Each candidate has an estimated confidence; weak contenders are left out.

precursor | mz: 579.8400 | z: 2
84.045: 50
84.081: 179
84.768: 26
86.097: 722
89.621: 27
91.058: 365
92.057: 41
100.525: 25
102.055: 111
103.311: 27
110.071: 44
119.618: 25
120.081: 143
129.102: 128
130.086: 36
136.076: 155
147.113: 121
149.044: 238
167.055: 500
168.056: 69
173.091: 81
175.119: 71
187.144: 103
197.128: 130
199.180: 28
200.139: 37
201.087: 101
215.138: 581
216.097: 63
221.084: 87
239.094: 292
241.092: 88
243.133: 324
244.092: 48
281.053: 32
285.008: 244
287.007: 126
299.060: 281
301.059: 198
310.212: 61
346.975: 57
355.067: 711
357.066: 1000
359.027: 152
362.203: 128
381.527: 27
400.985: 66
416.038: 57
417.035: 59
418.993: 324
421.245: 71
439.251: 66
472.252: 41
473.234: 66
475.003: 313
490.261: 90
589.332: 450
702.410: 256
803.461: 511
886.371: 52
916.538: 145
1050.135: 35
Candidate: ELITIVQNTK
How sure: near certain, 99%
Other candidates: n/a
PTMs: none
Monoisotopic mass: 1157.6656 Da
Explained intensity: 37%
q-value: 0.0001
From protein: C-terminal processing protease CtpA/Prc, contains a PDZ domain (SAMN05444388_10636, A0A1M5PTJ3)
Position in protein: 61-70
Observed mass: 1157.665 Da
Residues the ladder does not order: E1-L2, N8-T9
Fragment matches:
84.045: imm E-H2O
84.081: imm K-NH3
86.097: imm L/I
102.055: a1
129.102: y1-H2O
130.086: y1-NH3
147.113: y1
215.138: a2
243.133: b2
362.203: y3
439.251: b4-H2O
472.252: y4-H2O
473.234: y4-NH3
490.261: y4
589.332: y5
702.410: y6
803.461: y7
916.538: y8

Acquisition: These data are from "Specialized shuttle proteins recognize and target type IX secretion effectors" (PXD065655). Material from Flavobacterium johnsoniae was analysed. Digestion was done with trypsin. Acquisition was done on Q Exactive Plus. The software merged each recognised isotope cluster into one peak at charge 1.